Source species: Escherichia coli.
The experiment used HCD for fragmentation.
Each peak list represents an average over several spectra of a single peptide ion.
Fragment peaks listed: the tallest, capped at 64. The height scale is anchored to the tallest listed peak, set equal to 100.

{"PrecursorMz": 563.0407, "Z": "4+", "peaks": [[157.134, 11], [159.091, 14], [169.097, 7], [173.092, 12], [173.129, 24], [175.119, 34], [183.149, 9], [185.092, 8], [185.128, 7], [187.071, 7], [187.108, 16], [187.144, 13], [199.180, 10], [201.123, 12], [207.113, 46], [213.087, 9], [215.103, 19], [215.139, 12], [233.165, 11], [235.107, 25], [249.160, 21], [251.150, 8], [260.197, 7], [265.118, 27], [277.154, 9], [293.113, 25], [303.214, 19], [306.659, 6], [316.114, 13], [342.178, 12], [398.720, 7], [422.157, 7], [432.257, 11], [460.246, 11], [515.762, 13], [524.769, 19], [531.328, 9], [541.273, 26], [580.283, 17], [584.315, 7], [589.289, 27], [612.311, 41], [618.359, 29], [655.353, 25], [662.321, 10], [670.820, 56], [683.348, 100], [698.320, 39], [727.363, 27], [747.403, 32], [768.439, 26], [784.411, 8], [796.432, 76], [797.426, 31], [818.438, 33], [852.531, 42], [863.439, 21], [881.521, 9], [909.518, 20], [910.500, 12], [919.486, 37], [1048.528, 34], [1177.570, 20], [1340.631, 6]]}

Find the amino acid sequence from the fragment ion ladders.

The 4+ precursor ion, m/z 563.0407, has neutral mass 2248.134 Da.

Start at 19.018 (water plus a proton) and follow the y series from the C-terminus:
y1 175.119: +156.101 = R
y2 303.214: +128.095 = K
y3 432.257: +129.043 = E
y4 531.328: +99.071 = V
y5 618.359: +87.031 = S
y6 747.403: +129.044 = E
y7 818.438: +71.035 = A
y8 919.486: +101.048 = T
y9 1048.528: +129.042 = E
y10 1177.570: +129.042 = E
y11 1340.631: +163.061 = Y
What is left from the last y ion to MH+: 908.51 = a stretch of undetermined residues

From a start of one proton (1.007), the b ions read from the N-terminal end:
b 541.273: +540.266 = a stretch of undetermined residues
b 612.311: +71.038 = A
b 683.348: +71.037 = A
b 796.432: +113.084 = L/I
b 909.518: +113.086 = L/I

Reading, N- to C-terminus: [gap 540.266]AALLYEETAESVEKR (unresolved stretches are given as masses). L stands for leucine or isoleucine, which have the same mass.

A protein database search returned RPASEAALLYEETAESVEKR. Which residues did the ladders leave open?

540.266: RPASE, 540.266 by calculation
Peptide mass: 2248.134 Da (calculated).

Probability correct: 0.99
Annotated peaks: 157.134: int AL-CO | 169.097: int PA | 173.092: int TA | 175.119: y1 | 185.128: int AL | 187.108: int SV | 249.160: int LY-CO | 265.118: int YE-CO | 277.154: int LY | 293.113: int YE | 303.214: y2 | 306.659: b6++ | 342.178: b7++ | 398.720: b8++ | 422.157: int YEE | 432.257: y3 | 460.246: y8++ | 515.762: y9-H2O++ | 524.769: y9++ | 531.328: y4 | 541.273: b5 | 580.283: y10-H2O++ | 584.315: a6 | 589.289: y10++ | 612.311: b6 | 618.359: y5 | 655.353: a7 | 670.820: y11++ | 683.348: b7 | 727.363: y12++ | 747.403: y6 | 768.439: a8 | 796.432: b8 | 797.426: b8 M+1 | 818.438: y7 | 881.521: a9 | 909.518: b9 | 919.486: y8 | 1048.528: y9 | 1177.570: y10 | 1340.631: y11